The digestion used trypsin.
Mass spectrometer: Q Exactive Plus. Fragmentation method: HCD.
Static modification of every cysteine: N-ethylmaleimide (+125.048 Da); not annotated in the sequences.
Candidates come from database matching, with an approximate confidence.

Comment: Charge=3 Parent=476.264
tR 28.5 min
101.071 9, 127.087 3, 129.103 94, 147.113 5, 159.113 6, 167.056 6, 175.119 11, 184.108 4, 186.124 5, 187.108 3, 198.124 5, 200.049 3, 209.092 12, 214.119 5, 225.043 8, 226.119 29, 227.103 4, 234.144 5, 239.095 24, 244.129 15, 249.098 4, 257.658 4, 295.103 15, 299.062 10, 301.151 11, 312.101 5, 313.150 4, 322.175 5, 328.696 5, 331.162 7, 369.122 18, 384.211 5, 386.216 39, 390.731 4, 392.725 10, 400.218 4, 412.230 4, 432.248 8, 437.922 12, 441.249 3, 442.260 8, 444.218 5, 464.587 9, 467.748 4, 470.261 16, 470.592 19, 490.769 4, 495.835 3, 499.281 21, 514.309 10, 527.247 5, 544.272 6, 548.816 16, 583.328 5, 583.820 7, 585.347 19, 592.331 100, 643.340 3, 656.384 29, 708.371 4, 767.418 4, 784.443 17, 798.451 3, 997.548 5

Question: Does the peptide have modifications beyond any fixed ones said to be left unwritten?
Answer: No modifications to list.

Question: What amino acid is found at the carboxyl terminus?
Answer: R (arginine).

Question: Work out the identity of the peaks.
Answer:
- y1, 175.119
- y3, 386.216
- y4, 514.309
- y4++, 257.658
- y5, 585.347
- y6, 656.384
- y6++, 328.696
- y7, 784.443
- y7++, 392.725
- y8++, 442.260
- y9, 997.548
- y9++, 499.281
- y10++, 548.816
- y11++, 592.331
- y12+++, 437.922
- b2, 244.129
- b3, 331.162
- b5, 544.272
- b6, 643.340
- b6++, 322.175
- y7-NH3, 767.418
- y7-NH3++, 384.211
- y9-NH3++, 490.769
- y11-H2O++, 583.328
- y11-NH3++, 583.820
- b2-H2O, 226.119
- b2-NH3, 227.103
- b3-H2O, 313.150
- b5-NH3, 527.247
- p-H2O+++, 470.261
- p-NH3+++, 470.592
- int SV-CO, 159.113
- int VN-CO, 186.124
- int SV, 187.108
- int VN, 214.119
- int SVN, 301.151
- int SVNV, 400.218
- int VNVQ, 441.249
- Imm-Q, 101.071

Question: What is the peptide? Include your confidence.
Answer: DKSVNVQAAKPNR
ID confidence: secure, 99%